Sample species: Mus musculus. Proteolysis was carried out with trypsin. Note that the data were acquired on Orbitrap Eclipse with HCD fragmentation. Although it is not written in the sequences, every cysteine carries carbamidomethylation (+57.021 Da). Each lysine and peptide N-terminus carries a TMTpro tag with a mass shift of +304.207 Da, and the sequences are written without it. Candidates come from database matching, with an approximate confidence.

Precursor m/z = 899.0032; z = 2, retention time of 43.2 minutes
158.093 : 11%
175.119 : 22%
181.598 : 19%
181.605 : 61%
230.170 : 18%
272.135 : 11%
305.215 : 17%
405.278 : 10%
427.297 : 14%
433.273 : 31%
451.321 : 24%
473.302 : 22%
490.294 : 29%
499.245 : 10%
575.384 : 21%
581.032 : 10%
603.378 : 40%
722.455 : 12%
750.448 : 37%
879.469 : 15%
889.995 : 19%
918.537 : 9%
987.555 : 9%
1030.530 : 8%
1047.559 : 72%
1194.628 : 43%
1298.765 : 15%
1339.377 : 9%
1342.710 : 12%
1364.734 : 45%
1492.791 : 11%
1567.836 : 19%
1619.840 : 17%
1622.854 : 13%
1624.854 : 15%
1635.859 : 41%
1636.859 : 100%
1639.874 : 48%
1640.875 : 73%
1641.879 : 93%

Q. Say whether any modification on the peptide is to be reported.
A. No, there is none to report.

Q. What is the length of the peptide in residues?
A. Number of residues: 13.

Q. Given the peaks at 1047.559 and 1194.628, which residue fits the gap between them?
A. The spacing of 147.069 matches phenylalanine (F), whose residue mass is 147.068.

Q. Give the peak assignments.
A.
175.119  y1 +R
879.469  y7
1047.559  y9 +PA
1194.628  y10 +F
1364.734  y12 +GI
433.273  b1 +Q
490.294  b2 +G
603.378  b3 +I
750.448  b4 +F
918.537  b6 +PA
158.093  y1-NH3
272.135  y2-NH3
1030.530  y9-NH3
987.555  b7-H2O
405.278  a1
575.384  a3
722.455  a4
889.995  p-H2O^2
305.215  whole tag

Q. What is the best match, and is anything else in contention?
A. QGIFPASYVQINR (prob. 99%)

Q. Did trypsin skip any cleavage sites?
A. The peptide contains none.

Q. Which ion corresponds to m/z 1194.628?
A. The peak at m/z 1194.628 is assigned to y10, which represents the last 10 residues (FPASYVQINR), charge 1+.

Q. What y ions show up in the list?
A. y1, y7, y9, y10 and y12.